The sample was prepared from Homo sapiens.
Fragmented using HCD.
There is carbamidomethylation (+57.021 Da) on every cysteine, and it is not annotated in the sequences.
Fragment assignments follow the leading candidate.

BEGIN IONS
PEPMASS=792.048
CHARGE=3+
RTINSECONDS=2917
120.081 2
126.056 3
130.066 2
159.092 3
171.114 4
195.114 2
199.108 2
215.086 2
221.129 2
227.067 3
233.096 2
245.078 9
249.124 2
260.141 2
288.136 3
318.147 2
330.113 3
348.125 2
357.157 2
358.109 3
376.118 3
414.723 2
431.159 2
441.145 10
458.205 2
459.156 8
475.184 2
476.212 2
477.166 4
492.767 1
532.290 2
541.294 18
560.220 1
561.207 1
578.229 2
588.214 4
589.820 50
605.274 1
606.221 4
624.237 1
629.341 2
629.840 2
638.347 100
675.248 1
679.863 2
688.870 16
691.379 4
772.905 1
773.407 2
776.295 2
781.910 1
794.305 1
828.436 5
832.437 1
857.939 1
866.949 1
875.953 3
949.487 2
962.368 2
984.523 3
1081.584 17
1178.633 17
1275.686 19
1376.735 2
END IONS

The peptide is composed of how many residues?
A total of 21 residues.

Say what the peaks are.
691.379 y6 | 828.436 y7 | 414.723 y7^2 | 984.523 y9 | 492.767 y9^2 | 1081.584 y10 | 541.294 y10^2 | 1178.633 y11 | 589.820 y11^2 | 1275.686 y12 | 638.347 y12^2 | 1376.735 y13 | 688.870 y13^2 | 781.910 y14^2 | 832.437 y15^2 | 875.953 y16^2 | 949.487 y17^2 | 245.078 b2 | 376.118 b3 | 477.166 b4 | 624.237 b5 | 532.290 y10-18^2 | 629.341 y12-18^2 | 629.840 y12-17^2 | 679.863 y13-18^2 | 772.905 y14-18^2 | 866.949 y16-18^2 | 227.067 b2-18 | 358.109 b3-18 | 459.156 b4-18 | 606.221 b5-18 | 794.305 b7-18 | 348.125 a3 | 171.114 internal TP-28 | 195.114 internal PP | 199.108 internal TP | 215.086 internal MT-18 | 221.129 internal TF-28 | 233.096 internal MT | 249.124 internal TF | 260.141 internal TW-28 | 288.136 internal TW | 120.081 imm(F) | 159.092 imm(W) | 773.407 y14-18^2+i

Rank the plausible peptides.
EDMTFSTWTPPPGVHSQTLSR (confidence 99%)

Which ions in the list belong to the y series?
y6, y7, y9, y10, y11, y12, y13, y14, y15, y16 and y17.